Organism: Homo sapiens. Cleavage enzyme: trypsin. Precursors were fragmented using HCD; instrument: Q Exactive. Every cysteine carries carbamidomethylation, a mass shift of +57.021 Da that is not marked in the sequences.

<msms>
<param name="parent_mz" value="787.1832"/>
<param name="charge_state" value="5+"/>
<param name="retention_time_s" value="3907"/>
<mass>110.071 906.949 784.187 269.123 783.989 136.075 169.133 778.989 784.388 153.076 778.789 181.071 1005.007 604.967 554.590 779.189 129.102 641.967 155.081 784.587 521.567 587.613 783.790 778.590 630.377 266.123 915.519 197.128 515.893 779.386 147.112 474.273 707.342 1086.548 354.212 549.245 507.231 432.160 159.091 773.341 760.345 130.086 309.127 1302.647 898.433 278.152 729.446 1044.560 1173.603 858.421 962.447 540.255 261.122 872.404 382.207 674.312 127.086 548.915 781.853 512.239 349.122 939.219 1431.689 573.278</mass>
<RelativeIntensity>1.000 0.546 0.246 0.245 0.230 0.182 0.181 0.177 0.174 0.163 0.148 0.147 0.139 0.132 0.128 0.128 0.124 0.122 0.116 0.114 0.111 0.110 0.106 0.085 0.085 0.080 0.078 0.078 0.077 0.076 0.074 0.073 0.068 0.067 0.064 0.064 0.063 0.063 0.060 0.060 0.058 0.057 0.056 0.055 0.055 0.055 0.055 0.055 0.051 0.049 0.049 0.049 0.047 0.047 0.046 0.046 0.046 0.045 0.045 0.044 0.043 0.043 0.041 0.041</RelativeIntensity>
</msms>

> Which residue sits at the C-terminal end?
K = lysine.

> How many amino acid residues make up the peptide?
Its length is 34 residues.

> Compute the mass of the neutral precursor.
Neutral mass: 3930.880 Da; formula: (m/z − 1.00728) × 5.

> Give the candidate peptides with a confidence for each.
[+43.0058]-HQGTVTEDKNNASHVVYPVPGNLEEEEWVRPVMK
Match confidence: probable, 85%
Alternatives: none close

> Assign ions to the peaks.
- y_1, 147.112
- y_2, 278.152
- y_4, 474.273
- y_5, 630.377
- y_6, 729.446
- y_7, 915.519
- y_8, 1044.560
- y_9, 1173.603
- y_10, 1302.647
- y_11, 1431.689
- y_14 2+, 858.421
- y_15 2+, 906.949
- y_15 3+, 604.967
- y_17 2+, 1005.007
- y_18 2+, 1086.548
- b_1, 181.071
- b_2, 309.127
- b_14 2+, 781.853
- b_14 3+, 521.567
- b_15 3+, 554.590
- b_16 3+, 587.613
- b_17 2+, 962.447
- b_17 3+, 641.967
- b_18 3+, 674.312
- b_19 3+, 707.342
- y_1-H2O, 129.102
- y_1-NH3, 130.086
- y_15-NH3 2+, 898.433
- b_3-NH3, 349.122
- b_5-NH3, 549.245
- b_14-NH3 2+, 773.341
- b_16-NH3 2+, 872.404
- a_1, 153.076
- internal PG-CO, 127.086
- internal PG, 155.081
- internal PV-CO, 169.133
- internal PV, 197.128
- internal YP, 261.122
- internal PGN, 269.123
- internal PGNL, 382.207
- H immonium, 110.071
- Y immonium, 136.075
- W immonium, 159.091

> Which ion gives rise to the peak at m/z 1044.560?
m/z 1044.560 is identified as y_8, representing the last 8 residues (EWVRPVMK), charge 1+.

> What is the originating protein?
SWI/SNF complex subunit SMARCC2 (SMARCC2, Q8TAQ2), residues 163 to 196.

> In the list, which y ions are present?
y1, y2, y4, y5, y6, y7, y8, y9, y10, y11, y14, y15, y17 and y18.

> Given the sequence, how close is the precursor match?
By calculation the m/z is 787.1865, which means an error of -4.1 ppm.